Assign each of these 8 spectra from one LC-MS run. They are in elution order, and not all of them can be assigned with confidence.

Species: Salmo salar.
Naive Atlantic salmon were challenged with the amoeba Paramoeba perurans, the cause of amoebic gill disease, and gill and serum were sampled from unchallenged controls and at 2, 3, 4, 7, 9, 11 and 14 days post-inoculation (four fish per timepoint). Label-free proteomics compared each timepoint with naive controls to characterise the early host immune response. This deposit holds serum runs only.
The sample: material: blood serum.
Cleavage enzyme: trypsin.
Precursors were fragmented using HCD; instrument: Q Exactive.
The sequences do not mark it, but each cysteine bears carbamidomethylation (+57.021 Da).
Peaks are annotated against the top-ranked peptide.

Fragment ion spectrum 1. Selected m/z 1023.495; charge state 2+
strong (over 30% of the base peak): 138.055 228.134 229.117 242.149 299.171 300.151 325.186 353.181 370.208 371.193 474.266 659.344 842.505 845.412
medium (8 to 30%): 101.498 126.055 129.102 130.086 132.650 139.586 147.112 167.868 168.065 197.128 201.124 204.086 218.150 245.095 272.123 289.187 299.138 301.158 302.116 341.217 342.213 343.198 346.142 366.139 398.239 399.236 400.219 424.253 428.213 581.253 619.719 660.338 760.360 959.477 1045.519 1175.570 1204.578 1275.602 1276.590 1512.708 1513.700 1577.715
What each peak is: y1-H2O = 129.102 | y1-NH3 = 130.086 | y1 = 147.112 | a2 = 201.124 | y2 = 218.150 | int(AVG) = 228.134 | b2 = 229.117 | int(AAV) = 242.149 | int(Q(+0.98)AA) = 272.123 | y3 = 289.187 | int(AAVG) = 299.171 | b3 = 300.151 | int(GPM(+15.99)) = 302.116 | int(AVGP) = 325.186 | a4 = 343.198 | int(PM(+15.99)T) = 346.142 | b4-H2O = 353.181 | b4 = 371.193 | y4-H2O = 399.236 | y4-NH3 = 400.219 | y5 = 474.266 | y7 = 659.344 | y15^2 = 760.360 | y9 = 845.412 | y11 = 1045.519 | y13 = 1275.602
Best candidate: VQ(+0.98)AAVGPM(+15.99)TESLGEGQGQAAK - 0.15; else VQAAVGPM(+15.99)TESLGEGQGQAAK as its M+1 isotope - 0.10
Neutral mass: 2044.975 Da

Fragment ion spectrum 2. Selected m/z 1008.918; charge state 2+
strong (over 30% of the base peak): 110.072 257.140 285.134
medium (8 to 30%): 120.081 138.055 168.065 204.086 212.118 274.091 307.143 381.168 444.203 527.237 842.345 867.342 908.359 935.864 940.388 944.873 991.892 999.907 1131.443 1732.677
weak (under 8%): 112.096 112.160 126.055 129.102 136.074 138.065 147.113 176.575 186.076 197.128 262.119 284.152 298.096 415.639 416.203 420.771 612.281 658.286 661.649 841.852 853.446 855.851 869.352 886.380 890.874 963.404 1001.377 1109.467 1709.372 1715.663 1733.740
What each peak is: immonium H = 110.072 | immonium F = 120.081 | y1-H2O = 129.102 | immonium Y = 136.074 | y1 = 147.113 | a2 = 257.140 | int(FN) = 262.119 | b2 = 285.134 | int(HC) = 298.096 | y2 = 307.143 | b3-H2O = 381.168 | y3 = 444.203 | b4 = 527.237 | b5 = 658.286 | b14^2 = 855.851 | y7 = 867.342 | b7-NH3 = 869.352 | b7 = 886.380 | b15^2 = 935.864 | y15^2 = 940.388 | parent-H2O^2 = 999.907 | y9 = 1131.443 | y14-NH3 = 1715.663 | y14 = 1732.677
Best candidate: HFNQMLDYTSAENHCK + a sodium ion in place of a proton (+21.982 Da) (site open) - 0.90
Source protein: Lectin (LOC106597314, A0A1S3QVR5)
Neutral mass: 2015.821 Da

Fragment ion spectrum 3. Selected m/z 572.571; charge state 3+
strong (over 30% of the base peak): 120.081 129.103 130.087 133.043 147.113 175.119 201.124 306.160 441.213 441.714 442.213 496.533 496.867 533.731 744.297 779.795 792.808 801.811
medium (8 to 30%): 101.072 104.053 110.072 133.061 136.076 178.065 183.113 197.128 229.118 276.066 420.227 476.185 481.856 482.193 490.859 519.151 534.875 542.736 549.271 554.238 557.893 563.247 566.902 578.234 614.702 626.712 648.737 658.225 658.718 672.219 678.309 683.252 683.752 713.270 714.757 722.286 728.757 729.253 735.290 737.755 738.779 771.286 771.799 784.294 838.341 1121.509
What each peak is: immonium Q = 101.072 | y1-H2O = 129.103 | y1-NH3 = 130.087 | immonium C(cam) = 133.043 | y1 = 147.113 | a2 = 201.124 | b2 = 229.118 | y3 = 420.227 | y12^3 = 496.533 | y12^3+i = 496.867 | int(DCQD) = 519.151 | y9-H2O^2 = 533.731 | y13^3 = 534.875 | y9^2 = 542.736 | y4 = 549.271 | parent-NH3^3 = 566.902 | y12-H2O^2 = 735.290 | y12^2 = 744.297 | y13-H2O^2 = 792.808 | y13^2 = 801.811
Best candidate: IDCQDAPTVEECIK plus a potassium ion in place of a proton (+37.956 Da), site not determined - 0.40
Neutral mass: 1714.691 Da

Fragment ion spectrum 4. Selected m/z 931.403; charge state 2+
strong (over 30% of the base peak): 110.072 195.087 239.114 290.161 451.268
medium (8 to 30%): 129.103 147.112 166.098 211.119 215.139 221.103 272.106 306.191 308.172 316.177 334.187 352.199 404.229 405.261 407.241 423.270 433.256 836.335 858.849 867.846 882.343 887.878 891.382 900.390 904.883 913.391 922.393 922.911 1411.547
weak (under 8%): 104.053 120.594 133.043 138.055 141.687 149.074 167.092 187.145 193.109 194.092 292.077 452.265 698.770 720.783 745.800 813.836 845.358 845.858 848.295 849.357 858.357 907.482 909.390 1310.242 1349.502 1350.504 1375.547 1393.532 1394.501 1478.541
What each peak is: immonium H = 110.072 | y1-H2O = 129.103 | y1 = 147.112 | int(TI-CO) = 187.145 | a2 = 211.119 | int(TI) = 215.139 | b2-H2O = 221.103 | b2 = 239.114 | b3-H2O = 334.187 | b3 = 352.199 | y3 = 404.229 | a4 = 423.270 | b4-H2O = 433.256 | b4 = 451.268 | b14-H2O^2 = 720.783 | b15-H2O^2 = 813.836 | b16-H2O^2 = 849.357 | b16^2 = 858.357 | y8 = 882.343 | parent-H2O^2 = 922.393 | y13-H2O = 1393.532 | y13-NH3 = 1394.501 | y13 = 1411.547
Best candidate: HTIVPESTDGNGPDWAK and a calcium ion in place of two protons (+37.947 Da), position not fixed by the fragments - 0.40
Neutral mass: 1860.791 Da

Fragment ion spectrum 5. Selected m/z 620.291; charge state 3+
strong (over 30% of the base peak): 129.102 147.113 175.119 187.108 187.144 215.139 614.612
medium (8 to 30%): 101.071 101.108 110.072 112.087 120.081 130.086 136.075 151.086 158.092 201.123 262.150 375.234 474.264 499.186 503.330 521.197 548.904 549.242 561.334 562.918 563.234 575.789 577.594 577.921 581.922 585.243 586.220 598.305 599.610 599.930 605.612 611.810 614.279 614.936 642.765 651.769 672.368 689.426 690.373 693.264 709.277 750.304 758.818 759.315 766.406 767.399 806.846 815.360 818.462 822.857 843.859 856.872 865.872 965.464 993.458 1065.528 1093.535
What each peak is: a1 = 101.108 | immonium R-NH3 = 112.087 | y1-NH3 = 158.092 | y1 = 175.119 | y2 = 262.150 | y3 = 375.234 | y5 = 561.334 | y15^3 = 577.594 | b10^2 = 585.243 | parent-H2O^3 = 614.279 | parent-NH3^3 = 614.612 | y11-H2O^2 = 642.765 | y11^2 = 651.769 | y6-H2O = 672.368 | y6 = 690.373 | y12^2 = 709.277 | y13-NH3^2 = 750.304 | y13^2 = 758.818 | y13^2+i = 759.315 | y14-NH3^2 = 806.846 | y14^2 = 815.360 | y15-H2O^2 = 856.872 | y15^2 = 865.872
Best candidate: KTLVDEVCADESVLSR and a potassium ion in place of a proton (+37.956 Da), position not fixed by the fragments - 0.90
Neutral mass: 1857.851 Da

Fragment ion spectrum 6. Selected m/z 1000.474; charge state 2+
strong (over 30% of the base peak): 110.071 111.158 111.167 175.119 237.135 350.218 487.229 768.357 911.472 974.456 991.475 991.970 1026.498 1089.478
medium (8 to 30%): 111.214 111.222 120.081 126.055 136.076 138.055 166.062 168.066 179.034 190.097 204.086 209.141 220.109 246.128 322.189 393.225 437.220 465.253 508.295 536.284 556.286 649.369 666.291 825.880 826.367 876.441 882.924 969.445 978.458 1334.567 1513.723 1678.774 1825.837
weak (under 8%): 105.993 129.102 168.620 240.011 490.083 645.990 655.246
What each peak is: immonium H = 110.071 | immonium F = 120.081 | immonium Y = 136.076 | y1 = 175.119 | a2 = 209.141 | b2 = 237.135 | y2 = 322.189 | b3 = 350.218 | y3 = 393.225 | b4 = 465.253 | b5 = 536.284 | y4 = 556.286 | b6 = 649.369 | b13^2 = 666.291 | y14^2 = 768.357 | y15^2 = 825.880 | y8 = 911.472 | b9 = 974.456 | parent-H2O^2 = 991.475 | parent-NH3^2 = 991.970 | y9 = 1026.498 | b10 = 1089.478 | y12-NH3 = 1334.567 | b16 = 1678.774 | b17 = 1825.837
Best candidate: VHLDAITSDDAGNIYAFR and a sodium ion in place of a proton (+21.982 Da), position not fixed by the fragments - 0.90
Source protein: Hemopexin (hpxa, A0A1S3PQV6)
Neutral mass: 1998.933 Da

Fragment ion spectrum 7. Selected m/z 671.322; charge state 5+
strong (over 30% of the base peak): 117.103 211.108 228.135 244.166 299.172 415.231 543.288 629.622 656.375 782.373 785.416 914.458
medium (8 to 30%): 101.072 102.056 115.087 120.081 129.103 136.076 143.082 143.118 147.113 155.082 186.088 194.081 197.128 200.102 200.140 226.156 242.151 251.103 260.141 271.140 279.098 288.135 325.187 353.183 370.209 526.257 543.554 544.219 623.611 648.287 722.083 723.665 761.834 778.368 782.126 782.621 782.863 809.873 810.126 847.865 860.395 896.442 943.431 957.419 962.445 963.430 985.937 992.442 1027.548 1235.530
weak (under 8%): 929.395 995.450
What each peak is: immonium Q = 101.072 | immonium E = 102.056 | int(AA-CO) = 115.087 | y1-H2O = 129.103 | immonium Y = 136.076 | int(AA) = 143.082 | y1 = 147.113 | int(GP) = 155.082 | int(GQ) = 186.088 | int(QA) = 200.102 | a2 = 200.140 | b2-NH3 = 211.108 | y2-H2O = 226.156 | b2 = 228.135 | int(LQ) = 242.151 | y2 = 244.166 | int(QAA) = 271.140 | b3 = 299.172 | int(AVGP) = 325.187 | b4-NH3 = 353.183 | b4 = 370.209 | y4 = 415.231 | y5 = 543.288 | y6 = 656.375 | y20^3 = 723.665 | y7 = 785.416 | y8-H2O = 896.442 | y8 = 914.458 | y9 = 1027.548
Best candidate: VQAAVGPMTESLGQGQGQAAKDYIEELQGNPK and a calcium ion in place of two protons (+37.947 Da), position not fixed by the fragments - 0.40
Neutral mass: 3351.574 Da

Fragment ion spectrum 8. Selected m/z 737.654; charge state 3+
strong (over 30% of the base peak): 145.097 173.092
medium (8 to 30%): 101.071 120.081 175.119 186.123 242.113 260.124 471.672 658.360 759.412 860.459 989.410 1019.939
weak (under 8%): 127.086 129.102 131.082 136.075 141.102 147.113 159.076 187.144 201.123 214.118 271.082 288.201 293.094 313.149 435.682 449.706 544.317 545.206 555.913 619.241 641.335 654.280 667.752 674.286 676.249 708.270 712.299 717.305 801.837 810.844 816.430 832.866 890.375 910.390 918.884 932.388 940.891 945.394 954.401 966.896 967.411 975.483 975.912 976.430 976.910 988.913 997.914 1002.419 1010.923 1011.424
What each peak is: immonium Q = 101.071 | immonium F = 120.081 | int(AS-CO) = 131.082 | a2 = 145.097 | int(AS) = 159.076 | b2 = 173.092 | y1 = 175.119 | b3-H2O = 242.113 | b3 = 260.124 | y2 = 288.201 | b4-H2O = 313.149 | y4 = 544.317 | y5-NH3 = 641.335 | y5 = 658.360 | y6 = 759.412 | y13^2 = 832.866 | y7 = 860.459 | y14^2 = 890.375 | y15-NH3^2 = 932.388 | y15^2 = 940.891 | y16-H2O^2 = 967.411 | y8 = 975.483 | y16^2 = 976.430 | y17-H2O^2 = 1010.923 | y17-NH3^2 = 1011.424 | y17^2 = 1019.939
Best candidate: TASATDIEDFFDTTNQQIR plus a calcium ion in place of two protons (+37.947 Da), site not determined - 0.90
Source protein: Complement C4 (LOC106573398, A0ABM3EVL7)
Neutral mass: 2209.940 Da